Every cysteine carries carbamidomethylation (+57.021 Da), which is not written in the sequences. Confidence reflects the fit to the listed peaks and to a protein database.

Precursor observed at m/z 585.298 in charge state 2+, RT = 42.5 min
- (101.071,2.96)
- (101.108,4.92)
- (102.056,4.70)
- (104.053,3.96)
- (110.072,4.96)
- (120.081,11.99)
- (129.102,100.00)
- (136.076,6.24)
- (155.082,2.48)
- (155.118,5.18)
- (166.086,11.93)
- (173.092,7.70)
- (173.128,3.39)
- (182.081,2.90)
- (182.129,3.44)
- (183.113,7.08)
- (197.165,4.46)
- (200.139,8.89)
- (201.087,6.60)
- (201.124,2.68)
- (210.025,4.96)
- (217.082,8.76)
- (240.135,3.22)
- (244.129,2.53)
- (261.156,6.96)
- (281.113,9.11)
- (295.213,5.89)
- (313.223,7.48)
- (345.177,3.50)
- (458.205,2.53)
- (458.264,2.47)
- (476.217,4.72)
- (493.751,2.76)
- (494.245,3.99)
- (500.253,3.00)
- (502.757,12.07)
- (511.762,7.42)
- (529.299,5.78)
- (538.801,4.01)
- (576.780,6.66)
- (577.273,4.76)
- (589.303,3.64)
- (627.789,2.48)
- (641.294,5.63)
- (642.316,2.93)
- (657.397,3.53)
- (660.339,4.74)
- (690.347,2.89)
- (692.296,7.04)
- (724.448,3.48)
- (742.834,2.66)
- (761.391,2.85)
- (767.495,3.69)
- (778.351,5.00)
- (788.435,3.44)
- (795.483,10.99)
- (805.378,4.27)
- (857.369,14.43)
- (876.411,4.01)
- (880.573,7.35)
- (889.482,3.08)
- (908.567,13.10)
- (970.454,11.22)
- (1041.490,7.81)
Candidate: KAISEKMTDF [99%]
Formula: C51H84N12O17S; Calculated monoisotopic mass: 1168.5798 Da; Intensity explained: 38%; Source protein: Reticulon-3 (RTN3, O95197); Location: 675-684; Species: Homo sapiens
Annotated peaks: 101.108 a1, 102.056 imm(E), 104.053 imm(M), 120.081 imm(F), 166.086 y1, 182.129 b2-H2O, 183.113 b2-NH3, 200.139 b2, 281.113 y2, 295.213 b3-H2O, 313.223 b3, 345.177 SEK internal, 458.264 ISEK internal, 476.217 SEKM internal, 493.751 b9-H2O^2+, 494.245 b9-NH3^2+, 502.757 b9^2+, 529.299 b5, 576.780 parent-NH3^2+, 641.294 y5, 657.397 b6, 788.435 b7, 857.369 y7, 889.482 b8, 970.454 y8, 1041.490 y9

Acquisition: Species: Homo sapiens. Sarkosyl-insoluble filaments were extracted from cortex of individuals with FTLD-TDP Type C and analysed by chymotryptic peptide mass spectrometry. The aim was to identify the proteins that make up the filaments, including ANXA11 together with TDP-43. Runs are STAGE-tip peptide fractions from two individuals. Conditions of this sample: material: prefrontal cortex, sarkosyl-insoluble filament extract; clinical group: FTLD-TDP type C; extract: sarkosyl-insoluble, chymotrypsin digest; fraction: 1. Proteins were digested with chymotrypsin. Setup: Q Exactive Plus, HCD.